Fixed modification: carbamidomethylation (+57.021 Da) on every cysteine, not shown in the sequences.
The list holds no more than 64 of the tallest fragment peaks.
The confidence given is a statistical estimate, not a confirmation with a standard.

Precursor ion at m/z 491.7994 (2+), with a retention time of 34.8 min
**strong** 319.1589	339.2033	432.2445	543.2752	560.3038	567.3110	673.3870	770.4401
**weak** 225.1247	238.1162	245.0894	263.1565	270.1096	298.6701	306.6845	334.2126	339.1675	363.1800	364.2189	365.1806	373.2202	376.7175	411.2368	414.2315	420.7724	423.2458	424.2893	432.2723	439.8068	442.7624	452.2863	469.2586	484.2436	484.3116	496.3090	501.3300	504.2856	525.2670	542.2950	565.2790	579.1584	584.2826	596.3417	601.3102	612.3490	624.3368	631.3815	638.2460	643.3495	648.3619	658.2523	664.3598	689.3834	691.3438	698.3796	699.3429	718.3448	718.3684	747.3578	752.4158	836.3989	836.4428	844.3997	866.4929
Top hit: VLPIQIN(deam)GK (95%)
Elemental formula: C45H79N11O13
Theoretical neutral mass: 981.5859 Da
Precursor error: -1.7 ppm
Matched intensity: 63%
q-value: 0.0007
Taxon: Caulobacter vibrioides
Order not fixed by the main ion series: V1-L2, N7-K9
Matched peaks: 319.1589 [y3], 432.2445 [y4], 560.3038 [y5], 673.3870 [y6], 770.4401 [y7], 414.2315 [y4-18], 543.2752 [y5-17], 866.4929 [y8-17], 339.2033 [PIQ internal], 452.2863 [LPIQ internal], 567.3110 [PIQIN(deam) internal], 624.3368 [PIQIN(deam)G internal]

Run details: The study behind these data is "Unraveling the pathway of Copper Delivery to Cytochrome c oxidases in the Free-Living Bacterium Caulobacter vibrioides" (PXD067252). Sample organism: Caulobacter vibrioides NA1000. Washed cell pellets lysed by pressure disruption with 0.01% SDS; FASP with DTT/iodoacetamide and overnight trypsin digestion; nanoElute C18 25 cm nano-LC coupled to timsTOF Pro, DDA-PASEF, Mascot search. Sample details: strain: NA1000; material: whole cells. Enzymatic digestion was performed using trypsin. The mass spectrometer was timsTOF Pro.